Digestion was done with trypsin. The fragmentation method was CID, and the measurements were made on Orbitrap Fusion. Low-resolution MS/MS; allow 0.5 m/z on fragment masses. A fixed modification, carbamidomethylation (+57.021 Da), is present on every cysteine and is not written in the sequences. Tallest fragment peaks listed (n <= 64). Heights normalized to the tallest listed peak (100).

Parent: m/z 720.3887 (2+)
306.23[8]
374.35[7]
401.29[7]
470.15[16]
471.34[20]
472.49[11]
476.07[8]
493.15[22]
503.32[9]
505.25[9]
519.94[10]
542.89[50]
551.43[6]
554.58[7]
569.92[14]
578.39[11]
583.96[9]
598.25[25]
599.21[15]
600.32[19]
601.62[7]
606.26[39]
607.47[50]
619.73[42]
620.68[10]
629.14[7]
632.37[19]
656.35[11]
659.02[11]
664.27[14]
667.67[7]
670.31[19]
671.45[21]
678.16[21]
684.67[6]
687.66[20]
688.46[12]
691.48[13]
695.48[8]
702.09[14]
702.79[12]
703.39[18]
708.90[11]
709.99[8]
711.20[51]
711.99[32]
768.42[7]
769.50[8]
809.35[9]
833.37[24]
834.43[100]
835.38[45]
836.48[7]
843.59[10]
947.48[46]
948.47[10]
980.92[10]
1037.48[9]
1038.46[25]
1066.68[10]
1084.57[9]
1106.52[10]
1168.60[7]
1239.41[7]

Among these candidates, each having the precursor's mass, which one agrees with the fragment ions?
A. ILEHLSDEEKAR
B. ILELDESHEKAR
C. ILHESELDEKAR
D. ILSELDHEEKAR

ILEHLSDEEKAR, candidate A.

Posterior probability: 0.99
Explained peaks: 374.35 y3, 503.32 y4, 632.37 y5, 834.43 y7, 947.48 y8, 1084.57 y9, 542.89 y9^2+, 607.47 y10^2+, 493.15 b4, 606.26 b5, 578.39 a5, 711.20 p-H2O^2+, 835.38 y7 isotope, 948.47 y8 isotope